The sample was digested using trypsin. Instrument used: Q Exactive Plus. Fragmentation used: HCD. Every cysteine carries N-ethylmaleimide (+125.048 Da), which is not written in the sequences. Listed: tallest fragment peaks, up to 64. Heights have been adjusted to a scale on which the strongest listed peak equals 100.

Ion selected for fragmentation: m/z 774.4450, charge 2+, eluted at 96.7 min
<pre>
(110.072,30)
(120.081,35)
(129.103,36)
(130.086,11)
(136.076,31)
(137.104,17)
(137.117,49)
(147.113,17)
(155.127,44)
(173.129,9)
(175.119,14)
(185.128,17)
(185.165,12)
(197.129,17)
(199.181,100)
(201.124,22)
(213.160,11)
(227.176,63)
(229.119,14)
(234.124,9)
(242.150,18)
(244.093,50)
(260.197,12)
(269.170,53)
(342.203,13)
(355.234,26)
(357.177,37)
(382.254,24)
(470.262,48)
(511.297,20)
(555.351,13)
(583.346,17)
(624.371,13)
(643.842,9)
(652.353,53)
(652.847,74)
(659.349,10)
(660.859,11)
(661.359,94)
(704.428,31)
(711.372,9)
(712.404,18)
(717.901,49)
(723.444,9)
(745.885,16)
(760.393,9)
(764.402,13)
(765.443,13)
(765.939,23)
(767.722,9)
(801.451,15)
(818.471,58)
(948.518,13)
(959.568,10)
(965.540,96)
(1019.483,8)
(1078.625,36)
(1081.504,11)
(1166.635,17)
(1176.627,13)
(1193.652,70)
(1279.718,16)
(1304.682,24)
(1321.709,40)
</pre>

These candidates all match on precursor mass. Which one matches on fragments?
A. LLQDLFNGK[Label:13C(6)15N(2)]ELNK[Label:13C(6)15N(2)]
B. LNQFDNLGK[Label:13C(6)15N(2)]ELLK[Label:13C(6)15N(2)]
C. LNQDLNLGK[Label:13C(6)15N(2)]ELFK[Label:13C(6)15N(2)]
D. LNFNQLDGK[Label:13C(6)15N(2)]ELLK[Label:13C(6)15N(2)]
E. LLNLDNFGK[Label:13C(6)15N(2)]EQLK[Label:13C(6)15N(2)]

Answer: A (LLQDLFNGK[Label:13C(6)15N(2)]ELNK[Label:13C(6)15N(2)]). Match counts for b and y ions: 18 for A, 2 for B, 2 for C, 2 for D and 5 for E.

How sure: confident
Assignments:
y1: 155.127
y2: 269.170
y3: 382.254
y4: 511.297
y6: 704.428
y7: 818.471
y8: 965.540
y9: 1078.625
y10: 1193.652
y11: 1321.709
y11^2: 661.359
y12^2: 717.901
b2: 227.176
b3: 355.234
b4: 470.262
b5: 583.346
b10: 1166.635
b11: 1279.718
y1-H2O: 137.117
y7-NH3: 801.451
y8-NH3: 948.518
y10-NH3: 1176.627
y11-NH3: 1304.682
y11-H2O^2: 652.353
y11-NH3^2: 652.847
b6-H2O: 712.404
a2: 199.181
a5: 555.351
precursor-H2O^2: 765.443
int(DL-CO): 201.124
int(DL): 229.119
int(LQ): 242.150
int(QD): 244.093
int(LQD): 357.177
immonium F: 120.081
precursor-H2O^2 13C: 765.939